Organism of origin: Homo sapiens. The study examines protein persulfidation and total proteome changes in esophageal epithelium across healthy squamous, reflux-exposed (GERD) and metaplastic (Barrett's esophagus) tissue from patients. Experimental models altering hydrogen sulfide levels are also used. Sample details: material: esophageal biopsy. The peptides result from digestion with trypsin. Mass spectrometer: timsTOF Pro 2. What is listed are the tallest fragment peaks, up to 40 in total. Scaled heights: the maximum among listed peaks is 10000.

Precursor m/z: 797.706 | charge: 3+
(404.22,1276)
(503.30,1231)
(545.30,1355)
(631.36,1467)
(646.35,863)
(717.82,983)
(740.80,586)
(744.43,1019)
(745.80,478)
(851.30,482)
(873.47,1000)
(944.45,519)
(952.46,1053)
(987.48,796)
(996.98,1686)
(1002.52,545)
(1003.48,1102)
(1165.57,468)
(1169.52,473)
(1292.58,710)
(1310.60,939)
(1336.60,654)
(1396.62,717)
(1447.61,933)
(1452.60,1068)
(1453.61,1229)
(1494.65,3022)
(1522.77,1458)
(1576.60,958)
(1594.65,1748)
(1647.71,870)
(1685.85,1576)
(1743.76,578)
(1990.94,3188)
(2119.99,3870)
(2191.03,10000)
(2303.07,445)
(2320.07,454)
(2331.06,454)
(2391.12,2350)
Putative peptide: AEAESW[+31.9898]YQTKYEELQVTAGR - 90%
Calculated mass: 2390.1026 Da
Explained intensity: 62%
Bonds covered: 14 of 19
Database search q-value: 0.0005
Marked peaks:
m/z 404.22: y4
m/z 503.30: y5
m/z 631.36: y6
m/z 744.43: y7
m/z 873.47: y8
m/z 952.46: y15^2+
m/z 987.48: y16-NH3^2+
m/z 1002.52: y9
m/z 1165.57: y10
m/z 1522.77: y13
m/z 1647.71: b13
m/z 1685.85: y14
m/z 1743.76: b14-NH3
m/z 1990.94: y16
m/z 2119.99: y17
m/z 2191.03: y18
m/z 2303.07: y19-NH3
m/z 2320.07: y19
m/z 2391.12: precursor